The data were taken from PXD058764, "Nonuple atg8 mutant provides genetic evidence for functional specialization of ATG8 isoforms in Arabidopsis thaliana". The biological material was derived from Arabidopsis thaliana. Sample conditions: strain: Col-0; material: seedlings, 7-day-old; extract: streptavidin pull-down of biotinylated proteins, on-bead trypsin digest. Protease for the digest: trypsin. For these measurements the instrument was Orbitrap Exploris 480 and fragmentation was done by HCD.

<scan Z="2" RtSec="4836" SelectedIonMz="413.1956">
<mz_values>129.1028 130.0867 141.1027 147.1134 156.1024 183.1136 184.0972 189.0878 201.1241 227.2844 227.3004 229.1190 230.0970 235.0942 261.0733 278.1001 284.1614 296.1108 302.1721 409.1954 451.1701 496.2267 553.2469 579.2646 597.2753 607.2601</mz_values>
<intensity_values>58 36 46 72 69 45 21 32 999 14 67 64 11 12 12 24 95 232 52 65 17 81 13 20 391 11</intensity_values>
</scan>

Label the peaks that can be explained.
129.1028 y1-H2O, 130.0867 y1-NH3, 147.1134 y1, 189.0878 internal-TS, 201.1241 a2, 229.1190 b2, 278.1001 y2-H2O, 296.1108 y2, 302.1721 a3, 409.1954 y3, 451.1701 internal-TSLC[Methylthio], 496.2267 y4, 579.2646 y5-H2O, 597.2753 y5

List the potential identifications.
1) DITSLC[Methylthio]K [secure]